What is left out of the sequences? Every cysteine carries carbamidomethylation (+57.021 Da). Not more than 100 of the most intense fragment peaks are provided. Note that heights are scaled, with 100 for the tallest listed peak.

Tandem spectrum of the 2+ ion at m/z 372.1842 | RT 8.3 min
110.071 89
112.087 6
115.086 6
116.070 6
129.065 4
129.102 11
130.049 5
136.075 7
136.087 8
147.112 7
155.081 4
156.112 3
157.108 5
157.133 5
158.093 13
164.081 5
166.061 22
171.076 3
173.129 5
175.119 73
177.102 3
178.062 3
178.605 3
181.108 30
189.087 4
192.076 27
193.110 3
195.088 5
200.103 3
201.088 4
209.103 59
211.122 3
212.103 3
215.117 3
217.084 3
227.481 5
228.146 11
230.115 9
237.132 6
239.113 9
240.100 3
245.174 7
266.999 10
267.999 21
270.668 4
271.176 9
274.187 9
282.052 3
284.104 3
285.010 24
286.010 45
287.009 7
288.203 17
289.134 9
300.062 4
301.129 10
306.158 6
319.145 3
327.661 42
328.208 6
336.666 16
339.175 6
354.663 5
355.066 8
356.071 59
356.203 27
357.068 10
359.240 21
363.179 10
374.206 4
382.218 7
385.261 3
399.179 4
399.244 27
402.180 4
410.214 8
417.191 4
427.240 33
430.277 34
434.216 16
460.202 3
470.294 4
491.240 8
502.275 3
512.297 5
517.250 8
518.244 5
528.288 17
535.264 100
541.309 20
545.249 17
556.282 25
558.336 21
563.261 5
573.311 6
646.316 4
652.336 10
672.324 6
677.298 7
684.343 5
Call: HATGAMR [weak, 45%]; else AHTGAMR [very weak, 35%]
These differ by one swap of neighbours.
Neutral mass: 742.354 Da
Marked peaks, taking the likeliest candidate: 110.071 immonium H, 112.087 immonium R-NH3, 157.108 y1-H2O, 158.093 y1-NH3, 175.119 y1, 181.108 a2, 209.103 b2, 212.103 int(ATG-H2O), 230.115 int(ATG), 289.134 y2-NH3, 306.158 y2, 363.179 precursor-H2O++, 417.191 y4-NH3, 434.216 y4, 517.250 y5-H2O, 518.244 y5-NH3, 535.264 y5

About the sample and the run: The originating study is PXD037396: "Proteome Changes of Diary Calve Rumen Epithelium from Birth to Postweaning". This one is from Bos taurus. Experimental condition: strain: Holstein; material: rumen epithelium. Digest: trypsin. The instrument in this experiment was Q Exactive HF; ions were fragmented by HCD.